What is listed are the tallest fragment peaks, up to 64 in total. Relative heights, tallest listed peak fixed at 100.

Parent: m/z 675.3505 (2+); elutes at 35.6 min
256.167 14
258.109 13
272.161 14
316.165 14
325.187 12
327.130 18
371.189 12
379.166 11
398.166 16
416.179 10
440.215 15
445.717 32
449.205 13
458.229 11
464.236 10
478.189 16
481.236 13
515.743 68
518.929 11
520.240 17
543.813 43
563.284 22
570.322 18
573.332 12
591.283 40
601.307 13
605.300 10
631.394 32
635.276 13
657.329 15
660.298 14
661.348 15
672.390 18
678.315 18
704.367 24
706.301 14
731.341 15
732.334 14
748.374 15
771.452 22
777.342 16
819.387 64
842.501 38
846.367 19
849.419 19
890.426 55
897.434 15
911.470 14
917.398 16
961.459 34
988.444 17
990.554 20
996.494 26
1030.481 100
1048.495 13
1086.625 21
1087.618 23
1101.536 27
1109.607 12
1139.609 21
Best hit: LAADGYIDAASALV
Confidence: high
Other candidates: none found
Molecular formula: C60H96N14O21 | Calculated mass: 1348.6874 Da | Precursor error: -0.7 ppm | Protein match: SWIM zinc finger domain protein (MXAN_0141, Q1DFZ9) | Organism: Myxococcus xanthus | Neutral mass: 1348.686 Da
Ions assigned:
- 256.167: b3
- 258.109: int AAD
- 272.161: int SAL
- 371.189: b4
- 449.205: int DGYI
- 563.284: a6
- 591.283: b6
- 704.367: b7
- 819.387: b8
- 890.426: b9
- 961.459: b10
- 1030.481: b11-H2O
- 1048.495: b11
- 1101.536: b12-H2O

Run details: The sample was sourced from Myxococcus xanthus DK 1622. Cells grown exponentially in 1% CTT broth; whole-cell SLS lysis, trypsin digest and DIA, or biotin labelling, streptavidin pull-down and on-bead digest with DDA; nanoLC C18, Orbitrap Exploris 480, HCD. The sample: strain: DK1622 background; material: cells. The proteins had been digested by trypsin. Instrument and fragmentation method: Orbitrap Exploris 480, HCD.